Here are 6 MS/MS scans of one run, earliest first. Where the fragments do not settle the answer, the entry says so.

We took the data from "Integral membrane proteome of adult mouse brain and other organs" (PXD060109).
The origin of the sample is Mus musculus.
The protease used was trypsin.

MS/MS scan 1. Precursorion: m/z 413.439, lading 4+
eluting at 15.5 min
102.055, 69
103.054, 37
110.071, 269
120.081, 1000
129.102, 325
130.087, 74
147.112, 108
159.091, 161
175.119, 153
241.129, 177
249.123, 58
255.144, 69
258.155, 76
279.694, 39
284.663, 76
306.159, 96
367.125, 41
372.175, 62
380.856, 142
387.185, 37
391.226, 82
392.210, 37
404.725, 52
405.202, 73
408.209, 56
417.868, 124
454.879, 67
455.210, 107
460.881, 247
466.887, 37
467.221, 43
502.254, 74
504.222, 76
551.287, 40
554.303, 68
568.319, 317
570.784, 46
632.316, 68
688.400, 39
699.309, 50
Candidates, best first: not identified
Precursor neutral mass: 1649.727 Da

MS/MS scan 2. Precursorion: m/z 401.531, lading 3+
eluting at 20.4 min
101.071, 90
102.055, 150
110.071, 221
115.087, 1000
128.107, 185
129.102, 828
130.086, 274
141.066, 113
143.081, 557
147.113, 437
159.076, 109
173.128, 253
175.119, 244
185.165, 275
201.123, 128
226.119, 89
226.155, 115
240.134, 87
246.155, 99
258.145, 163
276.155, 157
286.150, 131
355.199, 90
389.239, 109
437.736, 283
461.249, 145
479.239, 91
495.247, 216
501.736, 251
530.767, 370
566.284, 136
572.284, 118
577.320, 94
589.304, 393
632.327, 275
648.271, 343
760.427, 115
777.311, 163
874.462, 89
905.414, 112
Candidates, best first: no confident match
Precursor neutral mass: 1201.571 Da

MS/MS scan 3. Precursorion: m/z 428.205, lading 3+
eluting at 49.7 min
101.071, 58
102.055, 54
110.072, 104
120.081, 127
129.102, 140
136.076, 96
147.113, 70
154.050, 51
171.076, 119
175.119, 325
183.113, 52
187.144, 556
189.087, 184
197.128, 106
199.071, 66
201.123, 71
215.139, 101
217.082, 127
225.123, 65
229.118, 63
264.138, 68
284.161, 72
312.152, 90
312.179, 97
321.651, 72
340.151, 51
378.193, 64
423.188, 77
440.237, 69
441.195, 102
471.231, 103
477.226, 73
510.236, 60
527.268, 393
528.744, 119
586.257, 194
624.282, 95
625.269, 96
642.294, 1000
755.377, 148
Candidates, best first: none found
Precursor neutral mass: 1281.593 Da

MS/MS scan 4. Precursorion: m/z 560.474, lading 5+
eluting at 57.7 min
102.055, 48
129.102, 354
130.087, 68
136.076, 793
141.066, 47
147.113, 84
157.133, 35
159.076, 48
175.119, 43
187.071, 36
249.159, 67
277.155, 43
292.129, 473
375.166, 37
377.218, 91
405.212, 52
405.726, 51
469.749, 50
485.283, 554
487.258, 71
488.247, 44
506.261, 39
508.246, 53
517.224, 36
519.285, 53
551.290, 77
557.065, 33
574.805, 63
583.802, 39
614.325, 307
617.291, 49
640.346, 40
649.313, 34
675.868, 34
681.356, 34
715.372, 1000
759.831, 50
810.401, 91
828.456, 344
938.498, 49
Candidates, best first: no peptide assigned
Precursor neutral mass: 2797.334 Da

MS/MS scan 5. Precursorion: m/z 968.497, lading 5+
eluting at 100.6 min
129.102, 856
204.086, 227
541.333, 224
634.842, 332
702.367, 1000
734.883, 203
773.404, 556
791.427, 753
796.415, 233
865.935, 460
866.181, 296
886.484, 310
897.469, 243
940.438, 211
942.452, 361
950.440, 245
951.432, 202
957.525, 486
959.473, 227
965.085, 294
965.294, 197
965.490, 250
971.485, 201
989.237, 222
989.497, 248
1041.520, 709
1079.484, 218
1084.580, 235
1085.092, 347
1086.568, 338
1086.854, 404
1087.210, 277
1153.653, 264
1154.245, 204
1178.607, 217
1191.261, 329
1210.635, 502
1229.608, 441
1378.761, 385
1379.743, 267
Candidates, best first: unknown
Precursor neutral mass: 4837.449 Da

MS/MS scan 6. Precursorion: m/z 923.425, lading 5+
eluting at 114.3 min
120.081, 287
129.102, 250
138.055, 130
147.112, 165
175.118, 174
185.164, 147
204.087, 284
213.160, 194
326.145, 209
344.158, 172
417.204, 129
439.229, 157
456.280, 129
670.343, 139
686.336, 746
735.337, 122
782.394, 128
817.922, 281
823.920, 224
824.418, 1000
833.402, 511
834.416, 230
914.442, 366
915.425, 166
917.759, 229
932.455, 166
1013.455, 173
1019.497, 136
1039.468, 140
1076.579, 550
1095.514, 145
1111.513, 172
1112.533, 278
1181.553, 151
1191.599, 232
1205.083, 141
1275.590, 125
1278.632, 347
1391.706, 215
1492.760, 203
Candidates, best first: unassigned
Precursor neutral mass: 4612.089 Da